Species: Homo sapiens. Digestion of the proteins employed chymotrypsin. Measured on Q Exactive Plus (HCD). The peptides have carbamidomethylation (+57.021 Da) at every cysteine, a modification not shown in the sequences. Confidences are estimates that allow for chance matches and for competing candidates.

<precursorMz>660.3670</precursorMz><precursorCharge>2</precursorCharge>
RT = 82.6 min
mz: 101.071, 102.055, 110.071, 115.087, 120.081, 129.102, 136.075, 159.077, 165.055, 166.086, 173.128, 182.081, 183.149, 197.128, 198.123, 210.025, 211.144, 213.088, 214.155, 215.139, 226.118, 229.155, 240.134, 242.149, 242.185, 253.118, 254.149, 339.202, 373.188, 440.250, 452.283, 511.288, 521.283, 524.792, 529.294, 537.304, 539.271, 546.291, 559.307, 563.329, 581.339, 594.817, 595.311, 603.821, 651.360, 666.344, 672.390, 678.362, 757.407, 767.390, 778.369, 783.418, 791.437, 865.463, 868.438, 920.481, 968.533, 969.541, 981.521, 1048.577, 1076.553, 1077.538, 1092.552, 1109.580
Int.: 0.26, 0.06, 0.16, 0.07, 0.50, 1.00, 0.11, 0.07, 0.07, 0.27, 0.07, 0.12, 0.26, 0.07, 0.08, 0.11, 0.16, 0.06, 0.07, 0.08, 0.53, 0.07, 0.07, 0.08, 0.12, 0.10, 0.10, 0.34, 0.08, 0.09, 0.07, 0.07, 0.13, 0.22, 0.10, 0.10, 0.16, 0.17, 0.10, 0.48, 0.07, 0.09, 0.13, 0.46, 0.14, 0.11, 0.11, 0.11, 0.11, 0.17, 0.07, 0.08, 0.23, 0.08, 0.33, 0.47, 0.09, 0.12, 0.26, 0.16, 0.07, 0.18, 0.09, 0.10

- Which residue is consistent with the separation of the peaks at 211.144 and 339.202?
  Subtraction gives 128.058, which matches the residue mass of glutamine (Q) (128.059).

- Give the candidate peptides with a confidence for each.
  LPQLTTEKVGSF
Certainty: 90%

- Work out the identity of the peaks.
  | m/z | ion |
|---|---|
| 120.081 | F immonium |
| 603.821 | y11(2+) |
| 339.202 | b3 |
| 868.438 | y8 |
| 166.086 | y1 |
| 981.521 | y9 |
| 101.071 | Q immonium |
| 183.149 | a2 |
| 767.390 | y7 |
| 546.291 | y10-H2O(2+) |
| 211.144 | b2 |
| 651.360 | p-H2O(2+) |
| 595.311 | y11-NH3(2+) |
| 666.344 | y6 |
| 253.118 | y2 |
| 537.304 | y5 |
| 1109.580 | y10 |
| 1092.552 | y10-NH3 |
| 440.250 | int(PQLT) |
| 594.817 | y11-H2O(2+) |
| 783.418 | b7 |
| 452.283 | b4 |
| 102.055 | E immonium |